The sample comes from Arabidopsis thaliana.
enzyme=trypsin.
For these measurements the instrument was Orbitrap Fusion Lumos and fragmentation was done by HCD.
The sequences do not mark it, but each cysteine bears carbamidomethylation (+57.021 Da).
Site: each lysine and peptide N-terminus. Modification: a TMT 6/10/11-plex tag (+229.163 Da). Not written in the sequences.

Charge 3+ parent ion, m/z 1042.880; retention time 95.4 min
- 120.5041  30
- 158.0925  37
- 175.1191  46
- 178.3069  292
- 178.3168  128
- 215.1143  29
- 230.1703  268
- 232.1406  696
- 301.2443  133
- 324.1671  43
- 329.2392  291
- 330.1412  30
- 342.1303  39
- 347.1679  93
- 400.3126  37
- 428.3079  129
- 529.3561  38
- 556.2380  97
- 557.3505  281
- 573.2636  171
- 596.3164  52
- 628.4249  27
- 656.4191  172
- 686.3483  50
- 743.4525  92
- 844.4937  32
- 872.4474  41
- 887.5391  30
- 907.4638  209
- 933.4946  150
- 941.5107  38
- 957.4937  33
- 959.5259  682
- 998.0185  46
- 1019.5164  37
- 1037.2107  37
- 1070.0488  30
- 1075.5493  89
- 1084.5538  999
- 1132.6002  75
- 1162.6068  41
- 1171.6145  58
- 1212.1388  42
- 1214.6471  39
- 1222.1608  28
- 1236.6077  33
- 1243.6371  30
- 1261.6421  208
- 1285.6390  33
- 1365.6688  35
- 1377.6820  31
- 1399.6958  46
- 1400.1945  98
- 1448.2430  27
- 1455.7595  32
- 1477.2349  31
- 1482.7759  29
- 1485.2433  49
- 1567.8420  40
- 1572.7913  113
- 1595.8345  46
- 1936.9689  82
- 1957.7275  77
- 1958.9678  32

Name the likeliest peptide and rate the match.
VVEVSTDPSAPSRPVDELFSVIPEDGR
Match probability: 99%

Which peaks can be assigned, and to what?
1084.5538 (y20^2), 232.1406 (y2), 959.5259 (b7), 329.2392 (b1), 557.3505 (b3), 230.1703 (intact tag), 1261.6421 (y11), 656.4191 (b4), 573.2636 (y5), 933.4946 (b16^2), 301.2443 (a1), 428.3079 (b2), 1572.7913 (y14), 1400.1945 (y26^2 iso1), 556.2380 (y5-17), 347.1679 (y3), 743.4525 (b5), 1075.5493 (y20-18^2), 1132.6002 (y10), 1171.6145 (b20^2), 596.3164 (int PSAPSR), 686.3483 (y6), 998.0185 (b17^2), 1399.6958 (y26^2), 175.1191 (y1), 1212.1388 (b21-18^2), 1162.6068 (b20-18^2), 872.4474 (y8), 1214.6471 (b10), 342.1303 (int PED), 529.3561 (a3), 941.5107 (b7-18), 1037.2107 (precursor-17^3), 158.0925 (y1-17), 400.3126 (a2), 1019.5164 (y9), 1285.6390 (y24^2), 844.4937 (b6), 330.1412 (y3-17), 1243.6371 (y11-18), 215.1143 (y2-17), 628.4249 (a4), 1448.2430 (b25^2)